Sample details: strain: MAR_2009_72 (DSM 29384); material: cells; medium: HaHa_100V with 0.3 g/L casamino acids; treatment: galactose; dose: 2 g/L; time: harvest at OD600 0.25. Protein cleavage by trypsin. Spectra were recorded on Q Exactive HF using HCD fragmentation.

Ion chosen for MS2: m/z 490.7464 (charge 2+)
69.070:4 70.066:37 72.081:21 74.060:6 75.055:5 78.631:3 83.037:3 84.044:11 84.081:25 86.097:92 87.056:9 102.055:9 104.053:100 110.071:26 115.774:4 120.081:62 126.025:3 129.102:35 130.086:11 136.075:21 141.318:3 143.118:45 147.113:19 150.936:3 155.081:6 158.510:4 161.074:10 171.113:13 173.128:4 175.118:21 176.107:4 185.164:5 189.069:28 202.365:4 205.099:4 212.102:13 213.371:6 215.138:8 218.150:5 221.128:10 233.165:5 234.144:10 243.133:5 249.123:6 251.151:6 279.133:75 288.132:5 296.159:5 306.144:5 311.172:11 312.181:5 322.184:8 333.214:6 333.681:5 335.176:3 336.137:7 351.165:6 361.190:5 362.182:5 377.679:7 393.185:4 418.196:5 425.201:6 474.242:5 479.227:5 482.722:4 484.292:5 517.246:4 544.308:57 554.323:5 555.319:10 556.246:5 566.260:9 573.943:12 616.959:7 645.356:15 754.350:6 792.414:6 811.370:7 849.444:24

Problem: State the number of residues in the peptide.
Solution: The peptide is 9 residues long.

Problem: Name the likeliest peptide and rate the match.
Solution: MGFTPNVSK (prob. 0.99)

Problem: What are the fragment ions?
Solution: y(1) +K = 147.113, y(2) +S = 234.144, y(3) +V = 333.214, y(5) +PN = 544.308, y(6) +T = 645.356, y(8) +GF = 849.444, b(2) +MG = 189.069, b(3) +F = 336.137, y(1)-H2O = 129.102, y(1)-NH3 = 130.086, a(2) = 161.074, internal GFT-H2O = 288.132, internal GFT = 306.144, internal PNV = 311.172, immonium P = 70.066, immonium V = 72.081, immonium T = 74.060, immonium K-NH3 = 84.081, immonium N = 87.056, immonium M = 104.053, immonium F = 120.081

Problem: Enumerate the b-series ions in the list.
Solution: b2 and b3.